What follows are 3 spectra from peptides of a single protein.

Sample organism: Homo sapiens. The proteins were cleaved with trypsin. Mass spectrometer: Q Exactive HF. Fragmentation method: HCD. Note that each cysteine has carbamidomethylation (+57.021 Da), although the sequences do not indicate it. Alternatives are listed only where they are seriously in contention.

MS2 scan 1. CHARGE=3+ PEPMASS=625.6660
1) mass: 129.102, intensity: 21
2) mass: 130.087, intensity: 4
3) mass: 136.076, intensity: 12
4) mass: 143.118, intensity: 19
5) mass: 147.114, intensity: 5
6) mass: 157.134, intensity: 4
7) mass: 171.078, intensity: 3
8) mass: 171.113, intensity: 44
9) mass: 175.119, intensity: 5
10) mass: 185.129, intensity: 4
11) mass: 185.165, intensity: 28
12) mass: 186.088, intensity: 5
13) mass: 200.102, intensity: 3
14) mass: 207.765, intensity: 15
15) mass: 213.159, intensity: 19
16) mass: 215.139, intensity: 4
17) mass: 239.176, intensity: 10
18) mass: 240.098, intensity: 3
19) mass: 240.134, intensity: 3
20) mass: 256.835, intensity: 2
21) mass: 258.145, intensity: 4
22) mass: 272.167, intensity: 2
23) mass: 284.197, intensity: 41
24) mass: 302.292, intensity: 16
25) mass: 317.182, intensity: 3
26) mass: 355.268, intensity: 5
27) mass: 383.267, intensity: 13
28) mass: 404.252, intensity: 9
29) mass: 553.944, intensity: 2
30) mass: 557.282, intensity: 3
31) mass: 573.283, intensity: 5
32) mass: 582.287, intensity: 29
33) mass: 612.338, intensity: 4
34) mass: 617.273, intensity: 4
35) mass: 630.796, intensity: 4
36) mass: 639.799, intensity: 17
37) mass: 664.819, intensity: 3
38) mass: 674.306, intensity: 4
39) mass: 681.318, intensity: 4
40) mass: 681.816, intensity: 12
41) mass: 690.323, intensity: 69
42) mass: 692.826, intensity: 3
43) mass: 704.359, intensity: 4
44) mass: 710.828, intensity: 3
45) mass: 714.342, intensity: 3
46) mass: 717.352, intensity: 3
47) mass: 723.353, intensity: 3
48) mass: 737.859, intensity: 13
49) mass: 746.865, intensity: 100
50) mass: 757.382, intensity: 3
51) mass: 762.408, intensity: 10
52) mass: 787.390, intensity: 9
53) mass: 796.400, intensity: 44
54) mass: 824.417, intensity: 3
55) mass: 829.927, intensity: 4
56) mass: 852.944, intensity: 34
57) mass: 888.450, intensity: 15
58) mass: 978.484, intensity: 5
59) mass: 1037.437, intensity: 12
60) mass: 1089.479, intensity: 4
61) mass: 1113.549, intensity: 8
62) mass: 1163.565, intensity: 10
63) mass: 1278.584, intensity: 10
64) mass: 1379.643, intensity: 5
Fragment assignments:
147.114: y(1)
404.252: y(3)
762.408: y(6)
978.484: y(8)
1163.565: y(10)
582.287: y(10)^2
1278.584: y(11)
639.799: y(11)^2
1379.643: y(12)
690.323: y(12)^2
746.865: y(13)^2
796.400: y(14)^2
852.944: y(15)^2
888.450: y(16)^2
171.113: b(2)
284.197: b(3)
383.267: b(4)
129.102: y(1)-18
130.087: y(1)-17
258.145: y(2)-18
573.283: y(10)-18^2
630.796: y(11)-18^2
681.318: y(12)-18^2
681.816: y(12)-17^2
737.859: y(13)-18^2
787.390: y(14)-18^2
143.118: a(2)
355.268: a(4)
157.134: AL-28 internal
185.129: AL internal
185.165: LV-28 internal
186.088: GQ internal
213.159: LV internal
215.139: IT internal
First choice: VALVITDGQTDSRDKEK
Match probability: 0.99
Other candidates: none

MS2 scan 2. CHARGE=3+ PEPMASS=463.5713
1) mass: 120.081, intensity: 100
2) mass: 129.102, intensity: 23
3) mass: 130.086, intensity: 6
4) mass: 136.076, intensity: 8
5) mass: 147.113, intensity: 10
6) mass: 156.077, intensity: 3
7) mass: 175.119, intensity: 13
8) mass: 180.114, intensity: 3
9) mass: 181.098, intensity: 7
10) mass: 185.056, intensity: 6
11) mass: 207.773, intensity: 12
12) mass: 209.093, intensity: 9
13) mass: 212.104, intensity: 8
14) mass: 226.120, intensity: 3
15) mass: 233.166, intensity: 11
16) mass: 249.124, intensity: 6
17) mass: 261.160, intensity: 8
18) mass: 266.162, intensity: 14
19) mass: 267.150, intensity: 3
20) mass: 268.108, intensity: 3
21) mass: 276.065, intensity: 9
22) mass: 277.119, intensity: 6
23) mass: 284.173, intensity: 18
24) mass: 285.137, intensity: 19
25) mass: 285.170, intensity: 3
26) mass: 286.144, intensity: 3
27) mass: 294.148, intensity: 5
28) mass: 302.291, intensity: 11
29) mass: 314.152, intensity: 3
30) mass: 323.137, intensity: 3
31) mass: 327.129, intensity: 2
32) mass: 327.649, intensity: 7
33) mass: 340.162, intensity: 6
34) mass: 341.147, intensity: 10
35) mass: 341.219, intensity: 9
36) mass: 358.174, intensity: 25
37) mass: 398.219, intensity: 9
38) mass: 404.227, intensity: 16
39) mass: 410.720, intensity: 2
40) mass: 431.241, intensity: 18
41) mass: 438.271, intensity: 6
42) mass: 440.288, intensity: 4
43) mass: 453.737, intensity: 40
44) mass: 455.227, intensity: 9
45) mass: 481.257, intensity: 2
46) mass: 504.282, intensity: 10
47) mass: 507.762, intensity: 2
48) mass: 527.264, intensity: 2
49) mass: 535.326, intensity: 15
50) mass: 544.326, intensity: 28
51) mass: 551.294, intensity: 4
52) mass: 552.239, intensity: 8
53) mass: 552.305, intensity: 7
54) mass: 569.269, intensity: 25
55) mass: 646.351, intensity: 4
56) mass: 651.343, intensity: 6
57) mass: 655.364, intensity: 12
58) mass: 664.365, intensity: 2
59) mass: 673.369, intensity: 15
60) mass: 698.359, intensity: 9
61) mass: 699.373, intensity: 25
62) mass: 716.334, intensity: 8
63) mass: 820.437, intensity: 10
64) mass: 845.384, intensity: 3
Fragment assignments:
147.113: y(1)
284.173: y(2)
431.241: y(3)
544.326: y(4)
673.369: y(5)
820.437: y(6)
410.720: y(6)^2
358.174: b(3)
455.227: b(4)
569.269: b(5)
285.137: b(5)^2
716.334: b(6)
845.384: b(7)
129.102: y(1)-18
130.086: y(1)-17
266.162: y(2)-18
655.364: y(5)-18
507.762: y(8)-17^2
226.120: b(2)-17
340.162: b(3)-18
341.147: b(3)-17
552.239: b(5)-17
212.104: PN internal
233.166: IF-28 internal
249.124: FE-28 internal
261.160: IF internal
277.119: FE internal
327.129: NDP internal
398.219: IFH internal
527.264: EIFH internal
120.081: imm F
First choice: KNDPNFEIFHK
Match probability: 0.99
Other candidates: none

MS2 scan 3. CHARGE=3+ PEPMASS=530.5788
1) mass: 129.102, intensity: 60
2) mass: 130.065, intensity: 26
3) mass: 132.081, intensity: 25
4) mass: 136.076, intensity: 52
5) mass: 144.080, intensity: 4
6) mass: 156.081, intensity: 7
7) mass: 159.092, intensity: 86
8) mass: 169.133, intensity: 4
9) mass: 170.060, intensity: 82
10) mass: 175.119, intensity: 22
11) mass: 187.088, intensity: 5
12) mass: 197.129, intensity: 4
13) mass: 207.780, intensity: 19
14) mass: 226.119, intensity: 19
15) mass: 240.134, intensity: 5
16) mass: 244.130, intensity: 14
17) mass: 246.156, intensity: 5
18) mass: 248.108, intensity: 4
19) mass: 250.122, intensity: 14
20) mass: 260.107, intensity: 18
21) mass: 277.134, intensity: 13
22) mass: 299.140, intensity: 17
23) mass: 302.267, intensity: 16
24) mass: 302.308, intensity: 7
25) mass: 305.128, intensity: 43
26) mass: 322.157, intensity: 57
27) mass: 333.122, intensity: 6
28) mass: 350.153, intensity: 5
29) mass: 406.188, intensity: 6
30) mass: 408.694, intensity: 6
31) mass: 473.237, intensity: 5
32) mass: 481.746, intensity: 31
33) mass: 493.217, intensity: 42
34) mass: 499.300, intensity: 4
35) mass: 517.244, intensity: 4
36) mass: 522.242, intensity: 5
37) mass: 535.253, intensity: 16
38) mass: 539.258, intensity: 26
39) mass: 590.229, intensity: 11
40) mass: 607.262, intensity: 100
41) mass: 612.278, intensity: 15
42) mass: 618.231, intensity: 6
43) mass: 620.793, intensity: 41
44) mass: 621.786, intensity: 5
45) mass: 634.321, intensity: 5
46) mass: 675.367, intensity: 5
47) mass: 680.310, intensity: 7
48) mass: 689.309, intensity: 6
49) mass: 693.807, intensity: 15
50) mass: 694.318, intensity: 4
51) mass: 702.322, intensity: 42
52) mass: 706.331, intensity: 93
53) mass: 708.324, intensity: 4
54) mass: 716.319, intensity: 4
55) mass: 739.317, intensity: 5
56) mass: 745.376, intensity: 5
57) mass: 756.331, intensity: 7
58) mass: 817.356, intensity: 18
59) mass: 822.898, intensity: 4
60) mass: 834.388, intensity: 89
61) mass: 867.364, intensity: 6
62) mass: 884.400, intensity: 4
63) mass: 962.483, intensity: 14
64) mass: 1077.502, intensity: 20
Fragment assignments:
175.119: y(1)
246.156: y(2)
406.188: y(3)
493.217: y(4)
607.262: y(5)
706.331: y(6)
834.388: y(7)
962.483: y(8)
481.746: y(8)^2
1077.502: y(9)
539.258: y(9)^2
620.793: y(10)^2
702.322: y(11)^2
350.153: b(2)
756.331: b(5)
884.400: b(6)
590.229: y(5)-17
689.309: y(6)-17
817.356: y(7)-17
408.694: y(7)-18^2
473.237: y(8)-17^2
612.278: y(10)-17^2
693.807: y(11)-17^2
739.317: b(5)-17
867.364: b(6)-17
322.157: a(2)
244.130: DK internal
535.253: YDKQ internal
136.076: imm Y
159.092: imm W
First choice: WYYDKQVNSCAR
Match probability: 0.99
Other candidates: none

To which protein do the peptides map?
Collagen alpha-1(XXVIII) chain (COL28A1, Q2UY09).

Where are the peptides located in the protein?
VALVITDGQTDSRDKEK (898-914), KNDPNFEIFHK (937-947), WYYDKQVNSCAR (1088-1099).

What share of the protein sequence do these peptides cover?
40/1125 residues (4%).